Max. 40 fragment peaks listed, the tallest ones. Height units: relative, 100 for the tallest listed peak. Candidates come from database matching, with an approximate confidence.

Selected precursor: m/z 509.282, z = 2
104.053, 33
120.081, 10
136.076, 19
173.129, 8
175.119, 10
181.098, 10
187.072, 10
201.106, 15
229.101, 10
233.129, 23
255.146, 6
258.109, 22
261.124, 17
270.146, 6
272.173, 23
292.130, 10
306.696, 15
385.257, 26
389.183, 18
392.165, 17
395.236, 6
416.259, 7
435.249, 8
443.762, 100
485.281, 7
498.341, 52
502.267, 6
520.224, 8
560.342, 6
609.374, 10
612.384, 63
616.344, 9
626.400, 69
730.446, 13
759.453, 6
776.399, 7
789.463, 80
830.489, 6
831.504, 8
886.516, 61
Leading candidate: MPYQILPR - almost certain, 99%
Modifications: none | Molecular formula: C47H76N12O11S | Monoisotopic mass: 1016.5477 Da | Matched intensity: 75% | Backbone bonds with an ion: 7 of 7 | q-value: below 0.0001
Matched peaks:
104.053, 33 (immonium M)
120.081, 10 (unassigned)
136.076, 19 (immonium Y)
173.129, 8 (unassigned)
175.119, 10 (y1)
181.098, 10 (unassigned)
187.072, 10 (unassigned)
201.106, 15 (a2)
229.101, 10 (b2)
233.129, 23 (internal PY-CO)
255.146, 6 (y2-NH3)
258.109, 22 (unassigned)
261.124, 17 (internal PY)
270.146, 6 (unassigned)
272.173, 23 (y2)
292.130, 10 (internal YQ)
306.696, 15 (unassigned)
385.257, 26 (y3)
389.183, 18 (internal PYQ)
392.165, 17 (b3)
395.236, 6 (y6^2)
416.259, 7 (unassigned)
435.249, 8 (y7-NH3^2)
443.762, 100 (y7^2)
485.281, 7 (unassigned)
498.341, 52 (y4)
502.267, 6 (internal PYQI)
520.224, 8 (b4)
560.342, 6 (unassigned)
609.374, 10 (y5-NH3)
612.384, 63 (unassigned)
616.344, 9 (unassigned)
626.400, 69 (y5)
730.446, 13 (unassigned)
759.453, 6 (unassigned)
776.399, 7 (unassigned)
789.463, 80 (y6)
830.489, 6 (unassigned)
831.504, 8 (unassigned)
886.516, 61 (y7)
Probably co-isolated: ADAFPQVLR (2+), giving b2 187.072, b3 258.109, y5 612.384, y6 759.453, y7 830.489

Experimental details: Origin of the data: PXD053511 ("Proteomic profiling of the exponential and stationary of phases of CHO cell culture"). The sample was prepared from Cricetulus griseus. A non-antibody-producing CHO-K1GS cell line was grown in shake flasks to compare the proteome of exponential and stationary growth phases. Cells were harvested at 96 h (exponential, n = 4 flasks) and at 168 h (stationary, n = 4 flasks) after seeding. Conditions of this sample: strain: CHO-K1GS (non-antibody producing); material: cell pellet; medium: CD FortiCHO with 4 mM L-glutamine; treatment: cycloheximide before harvest; dose: 100 µg/ml for 5 min; time: 96 h (exponential phase). The digest was prepared with trypsin. MS/MS on Orbitrap Eclipse, fragmentation by HCD.